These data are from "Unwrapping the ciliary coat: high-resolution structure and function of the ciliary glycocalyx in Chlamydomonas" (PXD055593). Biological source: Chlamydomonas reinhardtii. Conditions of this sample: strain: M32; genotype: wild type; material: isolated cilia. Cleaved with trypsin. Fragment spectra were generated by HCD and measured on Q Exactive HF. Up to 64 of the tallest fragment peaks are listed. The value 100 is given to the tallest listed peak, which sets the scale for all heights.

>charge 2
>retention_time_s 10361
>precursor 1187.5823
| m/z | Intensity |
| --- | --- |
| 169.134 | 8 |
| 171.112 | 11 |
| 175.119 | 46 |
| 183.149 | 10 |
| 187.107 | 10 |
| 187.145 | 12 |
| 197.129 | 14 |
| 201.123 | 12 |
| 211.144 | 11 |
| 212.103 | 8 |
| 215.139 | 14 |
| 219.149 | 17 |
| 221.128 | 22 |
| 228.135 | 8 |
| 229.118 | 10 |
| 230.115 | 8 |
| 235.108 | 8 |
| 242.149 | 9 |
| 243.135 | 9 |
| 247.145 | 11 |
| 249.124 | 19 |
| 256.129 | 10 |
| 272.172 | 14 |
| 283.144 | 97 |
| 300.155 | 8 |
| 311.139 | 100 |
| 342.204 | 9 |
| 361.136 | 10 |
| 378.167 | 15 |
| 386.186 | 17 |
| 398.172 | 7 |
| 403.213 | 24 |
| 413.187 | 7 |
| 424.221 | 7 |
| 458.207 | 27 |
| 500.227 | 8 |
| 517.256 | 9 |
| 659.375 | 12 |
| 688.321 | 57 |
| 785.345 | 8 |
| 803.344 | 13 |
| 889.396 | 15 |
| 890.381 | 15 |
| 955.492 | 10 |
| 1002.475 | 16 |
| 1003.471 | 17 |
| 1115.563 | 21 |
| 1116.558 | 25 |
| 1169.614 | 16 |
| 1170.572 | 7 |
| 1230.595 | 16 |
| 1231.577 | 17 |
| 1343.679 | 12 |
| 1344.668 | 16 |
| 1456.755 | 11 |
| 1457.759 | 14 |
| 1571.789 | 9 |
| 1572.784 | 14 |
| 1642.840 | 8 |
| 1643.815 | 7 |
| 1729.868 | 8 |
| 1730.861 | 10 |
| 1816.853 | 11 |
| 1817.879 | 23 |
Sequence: FYFVSSADLLDILSN[Deamidated]GNNPMR 98%
Modifications: deamidation on N15
Chemical formula: C106H160N26O34S
Theoretical neutral mass: 2373.1311 Da
Share of listed intensity explained: 63%
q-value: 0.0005
Order not fixed by the main ion series: F1-Y2, G16-N17, P19-M20
Ion assignments: 175.119 -> y1 | 403.213 -> y3 | 517.256 -> y4 | 688.321 -> y6 | 803.344 -> y7 | 890.381 -> y8 | 1003.471 -> y9 | 1116.558 -> y10 | 1231.577 -> y11 | 1344.668 -> y12 | 1457.759 -> y13 | 1572.784 -> y14 | 1643.815 -> y15 | 1730.861 -> y16 | 1817.879 -> y17 | 311.139 -> b2 | 458.207 -> b3 | 1571.789 -> b14 | 386.186 -> y3-NH3 | 500.227 -> y4-NH3 | 283.144 -> a2 | 187.107 -> int. VS | 201.123 -> int. LS | 212.103 -> int. NP | 219.149 -> int. FV-CO | 229.118 -> int. DL | 247.145 -> int. FV | 300.155 -> int. ADL | 342.204 -> int. DLL | 361.136 -> int. SSAD